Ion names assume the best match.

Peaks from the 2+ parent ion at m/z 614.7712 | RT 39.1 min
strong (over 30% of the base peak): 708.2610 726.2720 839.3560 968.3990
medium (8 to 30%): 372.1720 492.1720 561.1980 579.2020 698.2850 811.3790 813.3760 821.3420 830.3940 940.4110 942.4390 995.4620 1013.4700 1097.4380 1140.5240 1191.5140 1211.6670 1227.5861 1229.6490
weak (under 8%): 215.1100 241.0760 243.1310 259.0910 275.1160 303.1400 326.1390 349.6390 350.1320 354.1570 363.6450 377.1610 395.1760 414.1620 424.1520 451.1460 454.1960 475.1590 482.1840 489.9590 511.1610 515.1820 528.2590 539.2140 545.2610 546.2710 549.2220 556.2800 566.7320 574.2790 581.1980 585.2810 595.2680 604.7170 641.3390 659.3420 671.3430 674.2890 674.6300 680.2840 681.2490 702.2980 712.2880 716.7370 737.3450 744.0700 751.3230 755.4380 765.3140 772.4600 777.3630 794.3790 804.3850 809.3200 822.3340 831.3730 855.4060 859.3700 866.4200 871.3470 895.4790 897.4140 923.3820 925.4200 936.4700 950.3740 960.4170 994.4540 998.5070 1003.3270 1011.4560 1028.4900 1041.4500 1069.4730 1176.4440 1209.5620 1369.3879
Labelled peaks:
* 492.17 = b4
* 579.20 = b5 +S
* 726.27 = b6 +F
* 363.65 = b6++
* 839.36 = b7 +L
* 968.40 = b8 +E
* 1097.44 = b9 +E
* 549.22 = b9++
* 243.13 = y2-H2O
* 372.17 = y3-H2O
* 561.20 = b5-H2O
* 708.26 = b6-H2O
* 821.34 = b7-H2O
* 822.33 = b7-NH3
* 950.37 = b8-H2O
* 350.13 = a3
* 698.29 = a6
* 940.41 = a8
* 241.08 = int(HC)
* 259.09 = int(EE)
Candidate sequences:
1) HHCNSFLEEL 99%
Modified residues: none
Chemical formula: C53H77N15O17S
Calculated mass: 1227.5343 Da
Share of listed intensity explained: 52%
Taxon: Homo sapiens
Measured neutral mass: 1227.528 Da

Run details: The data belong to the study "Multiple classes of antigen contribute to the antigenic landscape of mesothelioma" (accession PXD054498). Material from Homo sapiens was analysed. The study maps the HLA class I immunopeptidome of mesothelioma to find candidate vaccine antigens such as cancer-testis antigens, endogenous retrovirus peptides and modified peptides. This deposit holds four pleural effusion cell samples, one per patient with epithelioid mesothelioma, each analysed once; there is no control group. Sample details: material: pleural effusion cells; clinical group: epithelioid malignant pleural mesothelioma; extract: HLA class I peptides (W6/32 immunoprecipitation). Data were acquired on peptides that had not been treated with a protease. The instrument was Bruker Daltonics timsTOF series.